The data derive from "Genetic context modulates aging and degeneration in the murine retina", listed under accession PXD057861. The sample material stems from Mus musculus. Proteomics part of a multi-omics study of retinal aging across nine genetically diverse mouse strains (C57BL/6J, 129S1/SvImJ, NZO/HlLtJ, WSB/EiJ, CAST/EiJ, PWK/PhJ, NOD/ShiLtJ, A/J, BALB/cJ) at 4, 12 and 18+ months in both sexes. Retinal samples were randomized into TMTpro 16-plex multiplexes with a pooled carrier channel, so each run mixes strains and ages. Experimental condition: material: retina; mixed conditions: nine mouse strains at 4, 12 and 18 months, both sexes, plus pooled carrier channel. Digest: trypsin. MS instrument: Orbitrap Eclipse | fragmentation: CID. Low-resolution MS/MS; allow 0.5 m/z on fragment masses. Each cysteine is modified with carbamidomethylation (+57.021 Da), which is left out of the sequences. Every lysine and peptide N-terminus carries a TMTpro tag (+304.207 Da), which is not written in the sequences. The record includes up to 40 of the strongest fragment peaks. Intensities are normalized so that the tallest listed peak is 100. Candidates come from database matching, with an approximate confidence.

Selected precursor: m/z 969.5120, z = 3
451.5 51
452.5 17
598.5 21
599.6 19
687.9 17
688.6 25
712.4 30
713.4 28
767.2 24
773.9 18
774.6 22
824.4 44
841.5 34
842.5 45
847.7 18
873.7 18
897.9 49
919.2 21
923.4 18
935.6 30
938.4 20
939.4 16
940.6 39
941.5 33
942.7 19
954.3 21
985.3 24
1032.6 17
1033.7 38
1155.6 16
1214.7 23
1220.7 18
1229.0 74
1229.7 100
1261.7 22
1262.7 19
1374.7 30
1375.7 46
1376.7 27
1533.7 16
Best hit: LLENEETQIN(deam)GFCIVENFK, probability 85%
Bonds covered: 11 of 18
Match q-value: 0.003
Source protein: Retinaldehyde-binding protein 1 (Rlbp1, Q9Z275)
Taxon: Mus musculus
Precursor neutral mass: 2905.514 Da
Fragment assignments: 451.5 = y1, 598.5 = y2, 712.4 = y3, 841.5 = y4, 940.6 = y5, 767.2 = y10++, 938.4 = y13++, 774.6 = b4, 1032.6 = b6, 1261.7 = b8, 1374.7 = b9, 687.9 = b9++, 773.9 = b11++, 847.7 = b12++, 1033.7 = b15++, 1229.0 = b18++, 923.4 = y5-NH3, 452.5 = y1 M+1, 1262.7 = b8 M+1